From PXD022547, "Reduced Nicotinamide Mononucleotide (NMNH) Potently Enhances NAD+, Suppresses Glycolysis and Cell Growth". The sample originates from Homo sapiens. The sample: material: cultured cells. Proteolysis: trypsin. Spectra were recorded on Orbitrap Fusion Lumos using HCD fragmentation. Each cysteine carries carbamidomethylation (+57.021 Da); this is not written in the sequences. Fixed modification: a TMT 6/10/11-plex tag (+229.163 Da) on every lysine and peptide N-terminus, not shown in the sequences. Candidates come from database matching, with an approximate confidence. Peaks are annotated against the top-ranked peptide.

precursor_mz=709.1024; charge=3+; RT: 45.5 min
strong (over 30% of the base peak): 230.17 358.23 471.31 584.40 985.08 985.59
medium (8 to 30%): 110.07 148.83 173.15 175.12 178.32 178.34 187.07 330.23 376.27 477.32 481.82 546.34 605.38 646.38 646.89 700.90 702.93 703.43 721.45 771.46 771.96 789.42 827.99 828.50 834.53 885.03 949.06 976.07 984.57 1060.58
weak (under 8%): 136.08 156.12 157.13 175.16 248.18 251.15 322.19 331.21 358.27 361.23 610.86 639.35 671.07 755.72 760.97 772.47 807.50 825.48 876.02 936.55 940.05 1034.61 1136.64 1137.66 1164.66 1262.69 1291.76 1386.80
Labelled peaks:
y1	376.27
y2	477.32
y3	605.38
y4++	481.82
y5++	546.34
y6++	610.86
y7	1291.76
y7++	646.38
y8++	702.93
y9++	771.46
y10++	827.99
b1	358.23
b2	471.31
b3	584.40
b4	721.45
b4++	361.23
b5	834.53
b7	1034.61
b9++	760.97
y11-NH3++	876.02
a1	330.23
parent-NH3+++	703.43
HLA internal	322.19
imm(H)	110.07
whole tag	230.17
y7++ isotope	646.89
y9++ isotope	771.96
y10++ isotope	828.50
Top candidate: QLLHLAEEKQTK (confidence 99%)
Modifications: only the fixed ones; Formula: C87[13C]12H168N21[15N]3O26; Calculated mass: 2124.2875 Da; Error: -1.0 ppm; Share of listed intensity explained: 53%; Protein match: Vigilin (HDLBP, Q00341); Taxon: Homo sapiens; Observed mass: 2124.285 Da; Order not shown by the fragments: none